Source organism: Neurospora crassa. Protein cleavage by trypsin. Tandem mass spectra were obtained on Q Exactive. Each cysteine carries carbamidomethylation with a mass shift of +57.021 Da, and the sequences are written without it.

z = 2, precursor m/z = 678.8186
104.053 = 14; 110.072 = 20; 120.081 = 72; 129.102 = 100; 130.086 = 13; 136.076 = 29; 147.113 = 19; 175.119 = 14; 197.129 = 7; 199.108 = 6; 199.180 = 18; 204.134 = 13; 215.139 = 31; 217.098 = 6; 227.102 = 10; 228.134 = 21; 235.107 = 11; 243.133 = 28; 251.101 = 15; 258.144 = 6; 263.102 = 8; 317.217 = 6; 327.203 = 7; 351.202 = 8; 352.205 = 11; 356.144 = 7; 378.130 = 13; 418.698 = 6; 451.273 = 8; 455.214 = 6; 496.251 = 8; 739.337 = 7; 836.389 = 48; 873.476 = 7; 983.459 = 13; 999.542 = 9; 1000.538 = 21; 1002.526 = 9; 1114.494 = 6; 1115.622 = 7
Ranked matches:
1) ELMFPNETGYR - 0.99
Modified residues: none; Chemical formula: C60H89N15O19S; Calculated monoisotopic mass: 1355.6180 Da; Precursor mass error: +3.4 ppm; Intensity explained: 41%; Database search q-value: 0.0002; Species: Neurospora crassa; Precursor neutral mass: 1355.623 Da; Residues whose order the peaks leave open: E1-L2, N6-E7, T8-Y10
Marked peaks:
- imm. F, 120.08
- y7, 836.39
- a2, 215.14
- imm. Y, 136.08
- b2, 243.13
- y1, 175.12
- imm. M, 104.05
- y8, 983.46
- y4, 496.25
- y6, 739.34
- y7(2+), 418.70
- y9, 1114.49